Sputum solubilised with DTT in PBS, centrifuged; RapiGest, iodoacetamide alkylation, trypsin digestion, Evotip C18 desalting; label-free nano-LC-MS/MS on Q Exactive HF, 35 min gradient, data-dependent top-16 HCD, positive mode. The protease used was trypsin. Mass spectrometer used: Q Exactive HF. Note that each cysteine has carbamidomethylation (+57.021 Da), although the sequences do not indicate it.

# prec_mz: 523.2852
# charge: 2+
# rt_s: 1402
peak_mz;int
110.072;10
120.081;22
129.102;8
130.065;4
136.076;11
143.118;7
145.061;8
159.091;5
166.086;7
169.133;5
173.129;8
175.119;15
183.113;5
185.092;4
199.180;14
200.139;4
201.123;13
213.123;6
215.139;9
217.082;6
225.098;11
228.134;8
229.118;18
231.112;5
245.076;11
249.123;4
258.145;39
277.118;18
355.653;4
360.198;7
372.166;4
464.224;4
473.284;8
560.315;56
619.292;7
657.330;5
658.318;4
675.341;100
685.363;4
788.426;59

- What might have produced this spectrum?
    SGLIDSLNAR (very strong)

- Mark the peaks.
  175.119: y1
360.198: y3
473.284: y4
560.315: y5
675.341: y6
788.426: y7
145.061: b2
258.145: b3
657.330: y6-H2O
658.318: y6-NH3
173.129: internal SL-CO
183.113: internal SL-H2O
200.139: internal LN-CO
201.123: internal SL
228.134: internal LN
229.118: internal ID

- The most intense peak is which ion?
  mz=675.341; ion=y6; description=the last 6 residues (DSLNAR), charge 1+